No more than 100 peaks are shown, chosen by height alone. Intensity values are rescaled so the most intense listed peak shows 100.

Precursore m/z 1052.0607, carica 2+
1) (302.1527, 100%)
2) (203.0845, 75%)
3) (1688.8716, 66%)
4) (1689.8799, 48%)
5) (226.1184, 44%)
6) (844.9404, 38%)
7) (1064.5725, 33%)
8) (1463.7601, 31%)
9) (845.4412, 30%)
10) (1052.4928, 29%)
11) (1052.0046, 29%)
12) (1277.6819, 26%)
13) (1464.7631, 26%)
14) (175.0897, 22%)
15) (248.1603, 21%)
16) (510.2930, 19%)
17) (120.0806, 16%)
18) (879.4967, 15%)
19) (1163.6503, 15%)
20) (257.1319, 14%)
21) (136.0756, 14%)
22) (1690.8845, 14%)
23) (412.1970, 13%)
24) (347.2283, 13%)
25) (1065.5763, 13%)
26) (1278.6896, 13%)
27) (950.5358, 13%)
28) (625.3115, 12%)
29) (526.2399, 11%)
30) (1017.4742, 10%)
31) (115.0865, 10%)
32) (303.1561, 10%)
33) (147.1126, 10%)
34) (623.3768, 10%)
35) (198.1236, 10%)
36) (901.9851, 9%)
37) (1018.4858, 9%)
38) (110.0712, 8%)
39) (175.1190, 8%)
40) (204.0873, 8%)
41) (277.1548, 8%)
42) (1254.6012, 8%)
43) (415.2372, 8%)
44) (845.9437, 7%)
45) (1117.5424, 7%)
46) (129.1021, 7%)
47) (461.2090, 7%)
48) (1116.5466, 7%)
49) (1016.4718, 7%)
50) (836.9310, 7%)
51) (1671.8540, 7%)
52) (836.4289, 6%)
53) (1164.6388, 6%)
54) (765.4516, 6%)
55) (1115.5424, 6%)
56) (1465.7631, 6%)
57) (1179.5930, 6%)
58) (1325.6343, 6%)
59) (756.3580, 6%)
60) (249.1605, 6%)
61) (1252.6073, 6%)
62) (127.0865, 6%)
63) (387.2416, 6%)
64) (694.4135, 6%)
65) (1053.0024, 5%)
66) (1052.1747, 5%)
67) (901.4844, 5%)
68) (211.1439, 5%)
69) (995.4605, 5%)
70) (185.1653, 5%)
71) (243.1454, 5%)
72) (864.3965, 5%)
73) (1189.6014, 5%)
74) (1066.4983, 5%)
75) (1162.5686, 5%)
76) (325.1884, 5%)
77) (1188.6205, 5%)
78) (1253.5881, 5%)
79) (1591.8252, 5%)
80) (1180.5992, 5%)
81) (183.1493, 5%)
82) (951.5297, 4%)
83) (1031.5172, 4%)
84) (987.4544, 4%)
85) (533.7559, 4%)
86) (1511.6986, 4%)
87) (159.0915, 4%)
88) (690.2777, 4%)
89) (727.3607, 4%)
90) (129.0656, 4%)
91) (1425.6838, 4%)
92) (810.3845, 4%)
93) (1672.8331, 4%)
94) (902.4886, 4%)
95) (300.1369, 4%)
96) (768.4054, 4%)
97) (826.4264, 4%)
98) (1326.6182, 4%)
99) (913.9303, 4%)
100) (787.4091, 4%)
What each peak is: 129.10 y1-H2O | 136.08 Imm-Y | 147.11 y1 | 159.09 Imm-W | 175.09 a2 | 183.15 LP-CO internal | 198.12 PQ-CO internal | 203.08 b2 | 204.09 b2 isotope | 211.14 LP internal | 226.12 PQ internal | 248.16 y2 | 249.16 LY-CO internal | 277.15 LY internal | 302.15 b3 | 303.16 b3 isotope | 347.23 y3 | 387.24 a4 | 412.20 PQW internal | 415.24 b4 | 510.29 y4 | 526.24 PQWN internal | 623.38 y5 | 625.31 PQWNV internal | 694.41 y6 | 765.45 y7 | 787.41 y14-H2O^2 | 826.43 b7 | 836.43 y15-NH3^2 | 836.93 y15-NH3^2 isotope | 844.94 y15^2 | 845.44 y15^2 isotope | 845.94 y15^2 2nd isotope | 879.50 y8 | 901.48 y16^2 | 901.99 y16^2 isotope | 902.49 y16^2 2nd isotope | 950.54 y9 | 1064.57 y10 | 1065.58 y10 isotope | 1163.65 y11 | 1277.68 y12 | 1278.69 y12 isotope | 1463.76 y13 | 1464.76 y13 isotope | 1465.76 y13 2nd isotope | 1591.83 y14 | 1671.85 y15-NH3 | 1688.87 y15 | 1689.88 y15 isotope | 1690.88 y15 2nd isotope
Sequence: AMVLPQWNVNANAALYVTK (99%)
Mods: none
Calculated monoisotopic mass: 2102.0983 Da
Share of listed intensity explained: 73%
Bonds covered: 17 of 18
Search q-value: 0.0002
Measured neutral mass: 2102.107 Da
Order taken from the database: A1-M2

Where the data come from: Recorded for this sample: organism: Brassica napus; material: rapeseed protein isolate; extract: alkaline extraction, acid precipitation, soluble at pH 7.2, ultrafiltration 3 kDa. The digesting enzyme was trypsin. These are HCD spectra acquired on Orbitrap Exploris 480.